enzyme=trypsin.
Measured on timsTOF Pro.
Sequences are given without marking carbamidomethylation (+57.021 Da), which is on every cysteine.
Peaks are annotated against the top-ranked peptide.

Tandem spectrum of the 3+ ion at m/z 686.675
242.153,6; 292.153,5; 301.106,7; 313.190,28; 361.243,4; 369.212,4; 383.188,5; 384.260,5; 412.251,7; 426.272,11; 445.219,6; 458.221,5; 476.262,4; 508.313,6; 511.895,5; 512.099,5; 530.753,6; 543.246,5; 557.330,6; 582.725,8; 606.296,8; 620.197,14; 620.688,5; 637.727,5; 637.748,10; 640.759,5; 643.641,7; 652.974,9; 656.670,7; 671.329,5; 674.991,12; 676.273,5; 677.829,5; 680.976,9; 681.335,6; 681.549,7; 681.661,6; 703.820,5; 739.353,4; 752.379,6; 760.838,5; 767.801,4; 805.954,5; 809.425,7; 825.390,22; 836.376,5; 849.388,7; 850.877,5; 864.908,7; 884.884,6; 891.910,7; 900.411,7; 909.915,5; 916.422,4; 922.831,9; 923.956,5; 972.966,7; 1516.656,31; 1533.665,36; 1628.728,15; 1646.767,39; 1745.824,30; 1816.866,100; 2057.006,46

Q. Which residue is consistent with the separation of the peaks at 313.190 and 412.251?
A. Difference 99.061, in line with valine (V) (residue mass 99.068).

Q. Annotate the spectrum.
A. 242.153 b2, 313.190 b3, 361.243 y3, 384.260 a4, 412.251 b4, 445.219 y7++, 458.221 int(IQDT), 508.313 y4, 530.753 y9++, 606.296 y16+++, 752.379 y6, 849.388 b15++, 864.908 y15-NH3++, 900.411 y16-NH3++, 972.966 y17++, 1516.656 y13-NH3, 1533.665 y13, 1628.728 y14-H2O, 1646.767 y14, 1745.824 y15, 1816.866 y16

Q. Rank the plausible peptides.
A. LQAVIQDTENGHDEFTLK
Probability: 99%